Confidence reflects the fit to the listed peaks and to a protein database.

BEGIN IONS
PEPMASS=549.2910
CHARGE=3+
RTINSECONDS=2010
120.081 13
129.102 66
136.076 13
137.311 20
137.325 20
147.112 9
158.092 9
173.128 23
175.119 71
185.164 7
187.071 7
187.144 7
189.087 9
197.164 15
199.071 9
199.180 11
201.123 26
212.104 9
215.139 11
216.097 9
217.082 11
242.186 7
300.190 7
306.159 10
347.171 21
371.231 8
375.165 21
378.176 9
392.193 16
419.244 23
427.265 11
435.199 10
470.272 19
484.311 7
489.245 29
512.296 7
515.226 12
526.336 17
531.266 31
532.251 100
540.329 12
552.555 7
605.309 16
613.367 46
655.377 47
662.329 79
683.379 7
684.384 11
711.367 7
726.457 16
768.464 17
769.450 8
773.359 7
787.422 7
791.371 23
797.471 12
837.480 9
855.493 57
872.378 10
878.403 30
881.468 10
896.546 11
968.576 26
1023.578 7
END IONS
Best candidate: KGQIVEISEGGELMR, very strong, 99%
Mods: none
Error: +0.4 ppm
Matched intensity: 35%
Source protein: Saccharopine dehydrogenase (NAD(+), L-glutamate-forming) (PSYICH_LOCUS3870, A0A9P0CQT4)
Protein positions: 676-690
Neutral mass: 1644.851 Da
Order not fixed by the main ion series: K1-I4, G11-E12
Peak identities: 158.092: y(1)-NH3; 175.119: y(1); 306.159: y(2); 419.244: y(3); 427.265: b(4); 526.336: b(5); 605.309: y(5); 655.377: b(6); 662.329: y(6); 768.464: b(7); 773.359: y(7)-H2O; 791.371: y(7); 837.480: b(8)-H2O; 855.493: b(8); 878.403: y(8)

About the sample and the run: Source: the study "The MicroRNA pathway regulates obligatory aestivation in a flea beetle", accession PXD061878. The sample was sourced from Psylliodes chrysocephalus. The proteins had been digested by trypsin. Acquisition: HCD on Q Exactive.